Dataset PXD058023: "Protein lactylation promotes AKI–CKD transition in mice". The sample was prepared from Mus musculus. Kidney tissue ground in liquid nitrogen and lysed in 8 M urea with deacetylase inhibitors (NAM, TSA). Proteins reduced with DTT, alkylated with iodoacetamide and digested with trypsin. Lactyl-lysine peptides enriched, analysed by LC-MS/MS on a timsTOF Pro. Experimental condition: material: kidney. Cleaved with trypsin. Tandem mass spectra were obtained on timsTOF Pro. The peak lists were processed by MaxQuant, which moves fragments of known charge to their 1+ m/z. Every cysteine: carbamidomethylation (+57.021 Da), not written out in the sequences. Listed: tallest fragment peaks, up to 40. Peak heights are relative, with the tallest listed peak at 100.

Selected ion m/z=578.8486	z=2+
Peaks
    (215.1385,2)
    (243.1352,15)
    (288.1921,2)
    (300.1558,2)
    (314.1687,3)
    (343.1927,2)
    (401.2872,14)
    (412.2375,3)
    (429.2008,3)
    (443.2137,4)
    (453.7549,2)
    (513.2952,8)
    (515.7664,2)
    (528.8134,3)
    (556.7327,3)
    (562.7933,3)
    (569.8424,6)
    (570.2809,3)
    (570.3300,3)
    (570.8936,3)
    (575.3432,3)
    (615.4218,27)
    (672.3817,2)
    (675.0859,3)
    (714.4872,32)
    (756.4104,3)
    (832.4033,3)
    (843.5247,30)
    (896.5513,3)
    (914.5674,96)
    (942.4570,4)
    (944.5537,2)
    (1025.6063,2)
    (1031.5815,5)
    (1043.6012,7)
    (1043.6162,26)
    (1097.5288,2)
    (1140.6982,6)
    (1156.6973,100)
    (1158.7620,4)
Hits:
  LEAEVK[hydroxyisobutyryl]LLR - 90%
Molecular formula: C52H93N13O16
Calculated mass: 1155.6863 Da
Precursor error: -3.2 ppm
Intensity explained: 85%
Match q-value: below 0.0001
Taxon: Mus musculus
Labelled peaks: 215.1385 a2; 243.1352 b2; 300.1558 internal-AEV; 314.1687 b3; 401.2872 y3; 429.2008 internal-EAEV; 443.2137 b4; 513.2952 y8-H2O²⁺; 569.8424 parent-H2O²⁺; 570.3300 parent-NH3²⁺; 615.4218 y4; 714.4872 y5; 756.4104 b6; 843.5247 y6; 896.5513 y7-H2O; 914.5674 y7; 1025.6063 y8-H2O; 1043.6162 y8; 1156.6973 parent